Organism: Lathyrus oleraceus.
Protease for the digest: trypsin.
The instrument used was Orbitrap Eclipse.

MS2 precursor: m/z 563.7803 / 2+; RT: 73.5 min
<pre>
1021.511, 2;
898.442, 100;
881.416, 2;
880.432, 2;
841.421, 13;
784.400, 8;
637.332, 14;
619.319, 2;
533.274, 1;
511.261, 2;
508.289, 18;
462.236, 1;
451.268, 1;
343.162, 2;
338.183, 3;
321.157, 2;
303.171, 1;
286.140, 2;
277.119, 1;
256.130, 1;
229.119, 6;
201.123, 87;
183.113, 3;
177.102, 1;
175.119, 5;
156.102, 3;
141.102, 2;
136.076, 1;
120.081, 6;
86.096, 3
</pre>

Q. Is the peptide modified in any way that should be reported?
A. None.

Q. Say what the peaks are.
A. y1 +R (175.119), y2 +Y (338.183), y3 +L (451.268), y4 +G (508.289), y5 +E (637.332), y6 +F (784.400), y7 +G (841.421), y8 +G (898.442), b2 +DI (229.119), b3 +G (286.140), b4 +G (343.162), y2-NH3 (321.157), y5-H2O (619.319), y8-H2O (880.432), y8-NH3 (881.416), a2 (201.123), int FE (277.119), Imm-L/I (86.096), Imm-F (120.081), Imm-Y (136.076)

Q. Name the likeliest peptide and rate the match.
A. DIGGFEGLYR
Estimated probability: 99%

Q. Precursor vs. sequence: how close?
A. By calculation the m/z is 563.7800, which means an error of +0.5 ppm.